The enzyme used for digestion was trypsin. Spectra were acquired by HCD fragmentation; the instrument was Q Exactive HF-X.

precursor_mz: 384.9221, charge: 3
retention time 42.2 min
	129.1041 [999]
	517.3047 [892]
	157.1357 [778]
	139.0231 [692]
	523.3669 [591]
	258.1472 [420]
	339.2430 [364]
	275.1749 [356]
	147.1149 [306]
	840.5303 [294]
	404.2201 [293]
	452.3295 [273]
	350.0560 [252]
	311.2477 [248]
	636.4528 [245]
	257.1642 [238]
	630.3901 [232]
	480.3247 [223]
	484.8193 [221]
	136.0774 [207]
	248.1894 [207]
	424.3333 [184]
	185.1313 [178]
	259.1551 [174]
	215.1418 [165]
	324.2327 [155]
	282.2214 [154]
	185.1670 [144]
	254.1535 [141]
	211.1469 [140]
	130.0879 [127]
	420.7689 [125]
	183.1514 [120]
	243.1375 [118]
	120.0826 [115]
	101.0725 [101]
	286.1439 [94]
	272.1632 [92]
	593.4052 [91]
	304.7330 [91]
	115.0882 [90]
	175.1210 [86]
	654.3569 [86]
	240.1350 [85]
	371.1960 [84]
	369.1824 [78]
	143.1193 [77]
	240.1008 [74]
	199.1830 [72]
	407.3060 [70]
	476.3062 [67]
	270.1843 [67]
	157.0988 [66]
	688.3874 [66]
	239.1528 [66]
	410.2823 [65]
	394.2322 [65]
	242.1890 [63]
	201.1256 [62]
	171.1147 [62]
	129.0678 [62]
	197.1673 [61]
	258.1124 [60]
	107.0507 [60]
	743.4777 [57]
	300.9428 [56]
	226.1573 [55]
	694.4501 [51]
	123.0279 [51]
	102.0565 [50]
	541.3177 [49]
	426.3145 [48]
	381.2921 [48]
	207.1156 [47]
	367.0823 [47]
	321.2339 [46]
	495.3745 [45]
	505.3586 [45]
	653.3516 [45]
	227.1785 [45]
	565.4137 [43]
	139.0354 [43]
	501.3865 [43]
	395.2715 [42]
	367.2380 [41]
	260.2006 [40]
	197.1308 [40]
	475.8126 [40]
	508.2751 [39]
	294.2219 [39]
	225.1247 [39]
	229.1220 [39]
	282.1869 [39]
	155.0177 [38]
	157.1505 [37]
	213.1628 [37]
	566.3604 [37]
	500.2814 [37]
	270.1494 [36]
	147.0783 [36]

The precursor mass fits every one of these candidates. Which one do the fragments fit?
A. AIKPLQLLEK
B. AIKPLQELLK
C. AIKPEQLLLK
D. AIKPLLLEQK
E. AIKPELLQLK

Candidate D, AIKPLLLEQK. Matched b and y ion counts: 9 for A, 10 for B, 8 for C, 14 for D and 8 for E.

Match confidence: secure
Annotation: imm Q 101.0725 | imm E 102.0565 | y1-H2O 129.1041 | y1-NH3 130.0879 | y1 147.1149 | a2 157.1357 | b2 185.1313 | b4-NH3++ 197.1308 | y2-H2O 257.1642 | y2-NH3 258.1472 | y4++ 259.1551 | y2 275.1749 | internal-PLL 324.2327 | internal-IKP 339.2430 | internal-LEQ 371.1960 | y3 404.2201 | b4 410.2823 | y7++ 420.7689 | internal-IKPL 452.3295 | y8-H2O++ 475.8126 | y8-NH3++ 476.3062 | y8++ 484.8193 | a5 495.3745 | y4-NH3 500.2814 | b5-H2O 505.3586 | y4 517.3047 | b5 523.3669 | internal-PLLLE 566.3604 | y5 630.3901 | b6 636.4528 | y6 743.4777 | y7 840.5303